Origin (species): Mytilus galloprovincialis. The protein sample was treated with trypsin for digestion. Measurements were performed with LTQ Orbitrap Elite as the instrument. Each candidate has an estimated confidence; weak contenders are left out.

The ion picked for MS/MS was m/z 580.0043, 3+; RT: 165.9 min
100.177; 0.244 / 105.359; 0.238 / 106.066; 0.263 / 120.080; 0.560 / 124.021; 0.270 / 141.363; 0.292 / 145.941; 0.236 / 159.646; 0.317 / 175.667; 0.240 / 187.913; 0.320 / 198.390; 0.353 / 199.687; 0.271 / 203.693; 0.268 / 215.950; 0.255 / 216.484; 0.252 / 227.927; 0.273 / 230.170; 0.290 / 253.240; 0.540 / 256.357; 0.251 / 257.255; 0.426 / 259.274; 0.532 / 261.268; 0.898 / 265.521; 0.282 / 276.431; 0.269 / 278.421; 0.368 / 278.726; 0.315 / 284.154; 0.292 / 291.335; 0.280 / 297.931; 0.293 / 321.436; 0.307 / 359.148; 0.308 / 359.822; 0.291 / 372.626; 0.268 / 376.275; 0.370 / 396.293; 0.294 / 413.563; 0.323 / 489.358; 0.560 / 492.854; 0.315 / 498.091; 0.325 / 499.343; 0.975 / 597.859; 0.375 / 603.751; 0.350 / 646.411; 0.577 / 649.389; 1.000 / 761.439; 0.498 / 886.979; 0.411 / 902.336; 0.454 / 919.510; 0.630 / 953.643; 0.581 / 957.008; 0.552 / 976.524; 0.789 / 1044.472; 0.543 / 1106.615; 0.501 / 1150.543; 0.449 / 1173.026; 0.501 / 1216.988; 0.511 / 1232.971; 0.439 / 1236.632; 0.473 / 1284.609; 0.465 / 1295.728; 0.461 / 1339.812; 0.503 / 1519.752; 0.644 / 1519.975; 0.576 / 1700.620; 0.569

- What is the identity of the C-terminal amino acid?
  Lysine [K].

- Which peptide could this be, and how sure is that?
  (tmt)-GIVFDTGGLC(cam)IK(tmt), 99%

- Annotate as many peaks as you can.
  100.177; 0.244 [none] / 105.359; 0.238 [none] / 106.066; 0.263 [none] / 120.080; 0.560 [F immonium] / 124.021; 0.270 [none] / 141.363; 0.292 [none] / 145.941; 0.236 [none] / 159.646; 0.317 [none] / 175.667; 0.240 [none] / 187.913; 0.320 [none] / 198.390; 0.353 [none] / 199.687; 0.271 [none] / 203.693; 0.268 [none] / 215.950; 0.255 [none] / 216.484; 0.252 [none] / 227.927; 0.273 [none] / 230.170; 0.290 [tag ion] / 253.240; 0.540 [none] / 256.357; 0.251 [none] / 257.255; 0.426 [none] / 259.274; 0.532 [none] / 261.268; 0.898 [none] / 265.521; 0.282 [none] / 276.431; 0.269 [none] / 278.421; 0.368 [none] / 278.726; 0.315 [none] / 284.154; 0.292 [none] / 291.335; 0.280 [none] / 297.931; 0.293 [none] / 321.436; 0.307 [none] / 359.148; 0.308 [none] / 359.822; 0.291 [none] / 372.626; 0.268 [none] / 376.275; 0.370 [y1] / 396.293; 0.294 [none] / 413.563; 0.323 [none] / 489.358; 0.560 [y2] / 492.854; 0.315 [none] / 498.091; 0.325 [none] / 499.343; 0.975 [b3] / 597.859; 0.375 [none] / 603.751; 0.350 [none] / 646.411; 0.577 [b4] / 649.389; 1.000 [y3] / 761.439; 0.498 [b5] / 886.979; 0.411 [none] / 902.336; 0.454 [none] / 919.510; 0.630 [b7] / 953.643; 0.581 [none] / 957.008; 0.552 [none] / 976.524; 0.789 [b8] / 1044.472; 0.543 [none] / 1106.615; 0.501 [none] / 1150.543; 0.449 [none] / 1173.026; 0.501 [none] / 1216.988; 0.511 [none] / 1232.971; 0.439 [none] / 1236.632; 0.473 [none] / 1284.609; 0.465 [none] / 1295.728; 0.461 [none] / 1339.812; 0.503 [none] / 1519.752; 0.644 [none] / 1519.975; 0.576 [none] / 1700.620; 0.569 [none]

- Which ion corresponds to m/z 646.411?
  The peak at m/z 646.411 is the ion b4, which here means the first 4 residues (GIVF), charge 1+.